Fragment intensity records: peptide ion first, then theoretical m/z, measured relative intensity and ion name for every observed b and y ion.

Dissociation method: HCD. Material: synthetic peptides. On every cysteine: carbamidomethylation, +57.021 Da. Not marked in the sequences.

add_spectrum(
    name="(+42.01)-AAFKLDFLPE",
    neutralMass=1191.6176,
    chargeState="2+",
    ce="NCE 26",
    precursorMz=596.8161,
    peakList={
    245.113: (1.000, "y2"),
    332.160: (0.010, "b3"),
    358.197: (0.020, "y3"),
    573.340: (0.020, "b5"),
    688.366: (0.030, "b6"),
    948.519: (0.180, "b8")
}
)

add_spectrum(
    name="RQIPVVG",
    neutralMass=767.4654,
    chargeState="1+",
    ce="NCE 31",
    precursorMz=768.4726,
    peakList={
    285.167: (0.500, "b2"),
    371.229: (1.000, "y4"),
    398.251: (0.510, "b3"),
    484.313: (0.120, "y5"),
    594.372: (0.280, "b5"),
    693.441: (0.730, "b6")
}
)

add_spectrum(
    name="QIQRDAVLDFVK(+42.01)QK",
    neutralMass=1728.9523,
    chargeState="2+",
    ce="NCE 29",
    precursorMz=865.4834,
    peakList={
    147.113: (0.170, "y1"),
    242.150: (0.060, "b2"),
    275.171: (0.480, "y2"),
    445.277: (0.990, "y3"),
    520.280: (0.320, "b9^2"),
    544.345: (0.200, "y4"),
    593.814: (0.140, "b10^2"),
    641.337: (0.140, "b5"),
    643.349: (0.040, "b11^2"),
    691.414: (0.550, "y5"),
    712.374: (0.040, "b6"),
    728.401: (0.130, "b12^2"),
    744.912: (0.030, "y12^2"),
    806.441: (0.250, "y6"),
    811.442: (0.330, "b7"),
    919.525: (0.200, "y7"),
    924.526: (0.350, "b8"),
    1018.593: (0.040, "y8"),
    1039.553: (1.000, "b9"),
    1089.630: (0.050, "y9"),
    1186.621: (0.340, "b10"),
    1285.690: (0.730, "b11"),
    1455.795: (0.420, "b12"),
    1583.854: (0.130, "b13")
}
)

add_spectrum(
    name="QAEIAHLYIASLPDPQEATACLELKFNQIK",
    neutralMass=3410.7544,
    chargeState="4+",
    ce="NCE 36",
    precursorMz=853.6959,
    peakList={
    147.113: (0.350, "y1"),
    200.103: (0.110, "b2"),
    260.197: (0.090, "y2"),
    325.666: (0.060, "b6^2"),
    329.146: (0.100, "b3"),
    382.208: (0.070, "b7^2"),
    463.740: (0.110, "b8^2"),
    502.298: (0.230, "y4"),
    555.801: (0.080, "b10^2"),
    630.664: (0.330, "y16^3"),
    649.367: (0.460, "y5"),
    682.374: (0.070, "y11^2"),
    763.410: (0.410, "b7"),
    777.462: (0.390, "y6"),
    832.937: (0.310, "y14^2"),
    890.546: (0.340, "y7"),
    896.967: (0.110, "y15^2"),
    926.473: (0.460, "b8"),
    945.493: (1.000, "y16^2"),
    1019.588: (0.380, "y8"),
    1039.557: (0.240, "b9"),
    1051.533: (0.310, "y18^2"),
    1110.594: (0.210, "b10"),
    1132.672: (0.270, "y9"),
    1292.703: (0.350, "y10"),
    1363.740: (0.320, "y11"),
    1464.788: (0.300, "y12"),
    1535.825: (0.110, "y13")
}
)

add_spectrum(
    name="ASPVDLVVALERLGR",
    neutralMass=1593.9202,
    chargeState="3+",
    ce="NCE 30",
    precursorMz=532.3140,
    peakList={
    159.076: (0.135, "b2"),
    457.283: (0.081, "y8^2"),
    506.817: (0.162, "y9^2"),
    563.359: (0.189, "y10^2"),
    620.872: (1.000, "y11^2"),
    670.406: (0.351, "y12^2"),
    718.933: (0.865, "y13^2")
}
)

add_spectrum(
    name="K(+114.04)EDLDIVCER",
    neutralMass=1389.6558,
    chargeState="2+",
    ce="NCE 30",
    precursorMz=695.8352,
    peakList={
    175.119: (0.100, "y1"),
    304.162: (0.060, "y2"),
    372.188: (0.160, "b2"),
    464.192: (0.290, "y3"),
    487.215: (0.120, "b3"),
    563.261: (0.360, "y4"),
    600.299: (0.100, "b4"),
    676.345: (0.290, "y5"),
    715.326: (0.090, "b5"),
    791.372: (0.450, "y6"),
    828.410: (0.080, "b6"),
    904.456: (0.330, "y7"),
    927.478: (0.060, "b7"),
    1019.483: (1.000, "y8"),
    1148.525: (0.360, "y9")
}
)

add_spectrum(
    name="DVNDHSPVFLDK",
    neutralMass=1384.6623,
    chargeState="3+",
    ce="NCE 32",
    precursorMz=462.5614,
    peakList={
    147.113: (0.610, "y1"),
    215.103: (0.370, "b2"),
    261.650: (0.060, "y4^2"),
    262.140: (1.000, "y2"),
    329.146: (0.010, "b3"),
    334.635: (0.010, "b6^2"),
    359.710: (0.090, "y6^2"),
    375.224: (0.470, "y3"),
    383.162: (0.020, "b7^2"),
    403.226: (0.030, "y7^2"),
    444.173: (0.010, "b4"),
    471.756: (0.380, "y8^2"),
    522.292: (0.870, "y4"),
    529.269: (0.140, "y9^2"),
    562.772: (0.010, "b10^2"),
    581.231: (0.060, "b5"),
    586.291: (0.600, "y10^2"),
    621.361: (0.130, "y5"),
    635.825: (0.030, "y11^2"),
    668.263: (0.150, "b6"),
    718.413: (0.590, "y6"),
    765.316: (0.030, "b7"),
    805.445: (0.430, "y7"),
    864.385: (0.070, "b8"),
    942.504: (0.070, "y8")
}
)

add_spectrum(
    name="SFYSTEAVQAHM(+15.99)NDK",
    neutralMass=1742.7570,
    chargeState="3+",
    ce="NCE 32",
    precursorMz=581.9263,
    peakList={
    147.113: (0.271, "y1"),
    235.108: (0.983, "b2"),
    262.140: (0.085, "y2"),
    366.161: (0.051, "y6^2"),
    376.183: (0.119, "y3"),
    398.171: (0.102, "b3"),
    430.190: (0.051, "y7^2"),
    479.724: (0.153, "y8^2"),
    485.203: (0.017, "b4"),
    515.243: (0.373, "y9^2"),
    523.218: (0.271, "y4"),
    579.764: (0.305, "y10^2"),
    630.288: (0.610, "y11^2"),
    660.277: (0.458, "y5"),
    673.804: (1.000, "y12^2"),
    731.314: (0.559, "y6"),
    755.336: (0.898, "y13^2"),
    859.373: (0.576, "y7"),
    958.441: (0.390, "y8"),
    1013.457: (0.034, "b9"),
    1029.478: (0.305, "y9"),
    1158.521: (0.136, "y10"),
    1259.568: (0.068, "y11")
}
)

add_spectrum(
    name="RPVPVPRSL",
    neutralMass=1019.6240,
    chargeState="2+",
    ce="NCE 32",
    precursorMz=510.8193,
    peakList={
    353.230: (0.077, "b3"),
    401.756: (0.385, "b7^2"),
    445.272: (0.154, "b8^2"),
    549.351: (0.539, "b5"),
    668.409: (0.461, "y6"),
    864.530: (1.000, "y8")
}
)

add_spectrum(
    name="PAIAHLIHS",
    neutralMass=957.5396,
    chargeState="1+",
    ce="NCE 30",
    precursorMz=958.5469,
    peakList={
    169.097: (0.030, "b2"),
    243.109: (0.080, "y2"),
    282.181: (0.070, "b3"),
    353.218: (0.100, "b4"),
    356.193: (0.090, "y3"),
    469.277: (0.050, "y4"),
    490.277: (0.500, "b5"),
    603.361: (1.000, "b6"),
    606.336: (0.140, "y5"),
    677.373: (0.060, "y6"),
    716.445: (0.630, "b7"),
    853.504: (0.270, "b8")
}
)

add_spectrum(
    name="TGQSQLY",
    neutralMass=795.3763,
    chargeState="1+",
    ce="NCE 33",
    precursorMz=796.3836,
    peakList={
    159.076: (0.337, "b2"),
    182.081: (0.438, "y1"),
    287.135: (1.000, "b3"),
    295.165: (0.238, "y2"),
    374.167: (0.513, "b4"),
    502.226: (0.462, "b5"),
    615.310: (0.238, "b6")
}
)

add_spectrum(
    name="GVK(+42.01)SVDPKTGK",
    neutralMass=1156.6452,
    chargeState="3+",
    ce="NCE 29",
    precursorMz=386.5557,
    peakList={
    147.113: (0.070, "y1"),
    157.097: (0.100, "b2"),
    204.134: (0.090, "y2"),
    257.155: (0.060, "b5^2"),
    265.668: (1.000, "y5^2"),
    305.182: (0.340, "y3"),
    323.182: (0.020, "y6^2"),
    327.203: (0.220, "b3"),
    372.716: (0.010, "y7^2"),
    414.235: (0.040, "b4"),
    416.232: (0.040, "y8^2"),
    433.277: (0.240, "y4"),
    501.285: (0.110, "y9^2"),
    513.303: (0.020, "b5"),
    530.330: (0.500, "y5"),
    628.330: (0.030, "b6"),
    645.357: (0.110, "y6"),
    744.425: (0.070, "y7"),
    831.457: (0.110, "y8")
}
)

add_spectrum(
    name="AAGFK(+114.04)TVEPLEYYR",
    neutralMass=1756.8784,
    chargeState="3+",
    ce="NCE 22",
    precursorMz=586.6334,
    peakList={
    143.081: (0.170, "b2"),
    175.119: (0.040, "y1"),
    200.103: (0.060, "b3"),
    338.182: (0.040, "y2"),
    347.171: (0.060, "b4"),
    372.190: (0.020, "y5^2"),
    395.216: (0.030, "b7^2"),
    420.716: (1.000, "y6^2"),
    459.738: (0.150, "b8^2"),
    485.237: (0.070, "y7^2"),
    501.246: (0.170, "y3"),
    508.264: (0.080, "b9^2"),
    564.806: (0.050, "b10^2"),
    585.295: (0.030, "y9^2"),
    589.309: (0.090, "b5"),
    629.327: (0.040, "b11^2"),
    630.288: (0.300, "y4"),
    690.357: (0.090, "b6"),
    706.364: (0.200, "y10^2"),
    743.372: (0.140, "y5"),
    779.899: (0.100, "y11^2"),
    789.425: (0.170, "b7"),
    808.409: (0.390, "y12^2"),
    840.425: (0.810, "y6"),
    843.928: (0.060, "y13^2"),
    918.468: (0.400, "b8"),
    969.468: (0.170, "y7"),
    1169.584: (0.040, "y9")
}
)